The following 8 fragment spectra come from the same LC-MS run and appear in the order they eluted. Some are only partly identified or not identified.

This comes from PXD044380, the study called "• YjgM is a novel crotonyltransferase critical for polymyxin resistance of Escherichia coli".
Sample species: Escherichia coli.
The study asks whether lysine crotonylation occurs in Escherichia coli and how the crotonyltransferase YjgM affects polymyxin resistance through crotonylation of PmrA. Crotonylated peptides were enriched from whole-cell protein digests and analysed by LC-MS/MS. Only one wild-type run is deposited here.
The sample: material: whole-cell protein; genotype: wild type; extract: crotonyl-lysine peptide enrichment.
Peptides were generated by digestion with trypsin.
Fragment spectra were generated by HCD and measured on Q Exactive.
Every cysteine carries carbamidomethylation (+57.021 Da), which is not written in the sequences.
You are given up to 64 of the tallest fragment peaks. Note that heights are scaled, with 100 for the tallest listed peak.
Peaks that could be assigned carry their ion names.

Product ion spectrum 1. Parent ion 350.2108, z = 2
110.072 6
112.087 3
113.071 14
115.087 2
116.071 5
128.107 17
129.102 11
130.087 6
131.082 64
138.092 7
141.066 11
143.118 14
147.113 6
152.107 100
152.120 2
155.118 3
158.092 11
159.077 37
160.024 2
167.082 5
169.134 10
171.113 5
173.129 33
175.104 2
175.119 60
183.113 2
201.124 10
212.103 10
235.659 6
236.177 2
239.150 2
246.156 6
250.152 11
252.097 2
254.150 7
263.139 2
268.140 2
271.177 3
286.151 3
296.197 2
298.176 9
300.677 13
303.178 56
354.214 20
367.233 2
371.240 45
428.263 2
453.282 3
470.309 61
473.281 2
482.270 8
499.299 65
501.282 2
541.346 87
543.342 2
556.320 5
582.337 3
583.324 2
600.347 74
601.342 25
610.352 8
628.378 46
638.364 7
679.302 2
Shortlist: none found
Precursor neutral mass: 698.407 Da

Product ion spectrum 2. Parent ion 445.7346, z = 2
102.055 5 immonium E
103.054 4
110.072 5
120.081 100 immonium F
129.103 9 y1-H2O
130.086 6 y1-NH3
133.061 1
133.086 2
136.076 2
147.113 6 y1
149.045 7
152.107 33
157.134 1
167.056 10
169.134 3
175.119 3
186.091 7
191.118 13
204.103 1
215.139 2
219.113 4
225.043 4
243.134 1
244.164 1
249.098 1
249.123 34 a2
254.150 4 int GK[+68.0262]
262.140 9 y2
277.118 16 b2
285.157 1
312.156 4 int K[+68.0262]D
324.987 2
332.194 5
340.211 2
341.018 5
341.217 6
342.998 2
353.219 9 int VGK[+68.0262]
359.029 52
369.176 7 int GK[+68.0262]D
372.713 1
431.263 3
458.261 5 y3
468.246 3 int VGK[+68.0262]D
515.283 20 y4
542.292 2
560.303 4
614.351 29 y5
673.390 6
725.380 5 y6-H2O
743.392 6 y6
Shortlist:
#1 FEVGK[+68.0262]DK (high)
Elemental formula: C41H63N9O13; Matched intensity: 58%; From protein: Uncharacterized protein YebY (yebY, P64506); Taxon: Escherichia coli; Precursor neutral mass: 889.455 Da; Order taken from the database: none

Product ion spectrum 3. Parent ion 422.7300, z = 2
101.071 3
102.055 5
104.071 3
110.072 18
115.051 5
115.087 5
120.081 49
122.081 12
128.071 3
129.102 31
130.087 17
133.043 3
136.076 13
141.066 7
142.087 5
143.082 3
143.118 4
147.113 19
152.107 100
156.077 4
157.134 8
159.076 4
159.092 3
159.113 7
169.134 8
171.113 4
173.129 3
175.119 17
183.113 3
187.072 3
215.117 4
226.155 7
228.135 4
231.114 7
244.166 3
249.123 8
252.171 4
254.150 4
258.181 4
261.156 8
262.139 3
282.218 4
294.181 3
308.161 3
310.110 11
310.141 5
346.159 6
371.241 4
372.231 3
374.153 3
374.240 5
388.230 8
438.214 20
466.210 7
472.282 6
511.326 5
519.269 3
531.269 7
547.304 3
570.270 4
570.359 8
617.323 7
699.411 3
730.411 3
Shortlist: no confident match
Precursor neutral mass: 843.445 Da

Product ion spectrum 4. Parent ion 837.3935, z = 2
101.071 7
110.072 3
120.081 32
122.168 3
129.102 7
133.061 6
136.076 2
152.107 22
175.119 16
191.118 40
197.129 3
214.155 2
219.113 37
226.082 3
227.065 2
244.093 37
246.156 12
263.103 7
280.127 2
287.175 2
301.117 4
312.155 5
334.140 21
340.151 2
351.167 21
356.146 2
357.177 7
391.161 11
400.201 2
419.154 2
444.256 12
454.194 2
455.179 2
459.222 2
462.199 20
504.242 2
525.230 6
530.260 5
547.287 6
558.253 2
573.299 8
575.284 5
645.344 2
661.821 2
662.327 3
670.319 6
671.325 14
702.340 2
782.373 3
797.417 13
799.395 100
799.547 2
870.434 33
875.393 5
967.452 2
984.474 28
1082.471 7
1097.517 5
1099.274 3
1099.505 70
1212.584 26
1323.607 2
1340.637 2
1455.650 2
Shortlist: unknown
Precursor neutral mass: 1672.772 Da

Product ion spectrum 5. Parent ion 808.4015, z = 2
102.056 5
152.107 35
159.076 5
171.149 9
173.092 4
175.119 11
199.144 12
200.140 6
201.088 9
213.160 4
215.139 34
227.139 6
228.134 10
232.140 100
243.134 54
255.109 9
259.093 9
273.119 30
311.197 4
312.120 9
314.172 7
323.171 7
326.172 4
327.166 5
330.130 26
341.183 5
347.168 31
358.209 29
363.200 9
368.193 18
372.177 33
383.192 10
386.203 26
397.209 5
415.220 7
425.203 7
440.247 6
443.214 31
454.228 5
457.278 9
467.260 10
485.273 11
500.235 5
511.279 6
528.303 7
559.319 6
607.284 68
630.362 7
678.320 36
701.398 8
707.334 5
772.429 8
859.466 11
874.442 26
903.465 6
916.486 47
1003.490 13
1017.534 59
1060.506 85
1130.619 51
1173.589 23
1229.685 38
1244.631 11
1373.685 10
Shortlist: no confident match
Precursor neutral mass: 1614.788 Da

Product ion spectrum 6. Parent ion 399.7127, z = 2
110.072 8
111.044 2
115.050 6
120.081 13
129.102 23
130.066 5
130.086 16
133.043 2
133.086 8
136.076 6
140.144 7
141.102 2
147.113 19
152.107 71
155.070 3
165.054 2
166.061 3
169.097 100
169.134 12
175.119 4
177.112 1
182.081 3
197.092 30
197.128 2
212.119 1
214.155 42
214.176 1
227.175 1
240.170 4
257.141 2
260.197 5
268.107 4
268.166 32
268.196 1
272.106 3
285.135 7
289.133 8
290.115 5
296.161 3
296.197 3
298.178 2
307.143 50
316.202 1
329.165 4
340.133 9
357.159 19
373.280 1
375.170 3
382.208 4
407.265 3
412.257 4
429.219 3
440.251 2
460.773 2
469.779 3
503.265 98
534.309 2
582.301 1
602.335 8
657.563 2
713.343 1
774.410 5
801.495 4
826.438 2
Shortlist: no reliable match
Precursor neutral mass: 797.411 Da

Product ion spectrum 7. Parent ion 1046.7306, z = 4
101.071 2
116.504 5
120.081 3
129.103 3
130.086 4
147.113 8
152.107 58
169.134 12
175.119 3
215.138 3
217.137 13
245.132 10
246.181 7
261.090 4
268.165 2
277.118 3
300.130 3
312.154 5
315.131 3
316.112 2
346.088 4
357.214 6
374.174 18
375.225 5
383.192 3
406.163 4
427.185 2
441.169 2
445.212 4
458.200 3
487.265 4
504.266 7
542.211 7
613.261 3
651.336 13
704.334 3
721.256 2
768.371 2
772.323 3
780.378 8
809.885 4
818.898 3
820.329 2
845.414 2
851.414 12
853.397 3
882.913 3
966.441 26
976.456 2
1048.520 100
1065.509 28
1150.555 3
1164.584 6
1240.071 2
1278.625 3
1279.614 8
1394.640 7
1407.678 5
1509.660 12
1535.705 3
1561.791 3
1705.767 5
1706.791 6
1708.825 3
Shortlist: none found
Precursor neutral mass: 4182.893 Da

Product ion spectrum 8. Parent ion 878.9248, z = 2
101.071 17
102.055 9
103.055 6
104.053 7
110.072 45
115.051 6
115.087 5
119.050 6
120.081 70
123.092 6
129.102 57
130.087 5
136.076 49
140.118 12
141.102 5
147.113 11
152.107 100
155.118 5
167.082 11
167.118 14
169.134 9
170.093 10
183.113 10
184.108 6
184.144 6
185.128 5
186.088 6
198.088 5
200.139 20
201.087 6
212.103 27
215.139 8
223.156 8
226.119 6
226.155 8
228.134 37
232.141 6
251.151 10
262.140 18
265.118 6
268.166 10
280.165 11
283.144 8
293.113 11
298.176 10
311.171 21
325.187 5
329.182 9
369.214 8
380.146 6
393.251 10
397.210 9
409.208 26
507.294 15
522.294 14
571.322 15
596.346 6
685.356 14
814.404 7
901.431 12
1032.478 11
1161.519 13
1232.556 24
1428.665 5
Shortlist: no confident match
Precursor neutral mass: 1755.835 Da